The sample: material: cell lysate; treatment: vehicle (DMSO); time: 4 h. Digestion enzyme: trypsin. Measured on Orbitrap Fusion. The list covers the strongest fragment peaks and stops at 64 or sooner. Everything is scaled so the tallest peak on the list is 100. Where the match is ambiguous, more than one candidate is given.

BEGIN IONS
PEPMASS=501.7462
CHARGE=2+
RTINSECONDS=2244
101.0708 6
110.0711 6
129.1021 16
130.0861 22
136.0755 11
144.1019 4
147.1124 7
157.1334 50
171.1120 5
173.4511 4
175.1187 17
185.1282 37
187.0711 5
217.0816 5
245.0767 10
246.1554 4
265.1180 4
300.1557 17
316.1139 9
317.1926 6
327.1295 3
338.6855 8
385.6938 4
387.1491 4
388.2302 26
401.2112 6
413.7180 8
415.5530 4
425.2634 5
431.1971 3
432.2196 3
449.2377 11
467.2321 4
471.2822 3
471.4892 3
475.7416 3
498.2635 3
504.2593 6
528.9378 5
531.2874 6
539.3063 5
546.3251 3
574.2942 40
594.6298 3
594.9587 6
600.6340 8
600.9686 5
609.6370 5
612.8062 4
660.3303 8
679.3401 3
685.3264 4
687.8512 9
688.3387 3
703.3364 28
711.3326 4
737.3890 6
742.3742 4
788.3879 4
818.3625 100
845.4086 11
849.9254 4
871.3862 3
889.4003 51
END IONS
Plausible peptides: {"IADEADAAAR": "very high"}
Mods: none | Backbone bonds with an ion: 8 of 9 | Measured neutral mass: 1001.478 Da | Stretches of unproven order: A5-D6
Assigned peaks: y1 175.1187 | y2 246.1554 | y3 317.1926 | y4 388.2302 | y6 574.2942 | y7 703.3364 | y8 818.3625 | y9 889.4003 | b2 185.1282 | b3 300.1557 | y7-H2O 685.3264 | y9-H2O 871.3862 | a2 157.1334 | internal AD 187.0711 | internal DE-CO 217.0816 | internal DE 245.0767 | internal ADE 316.1139 | internal ADEA 387.1491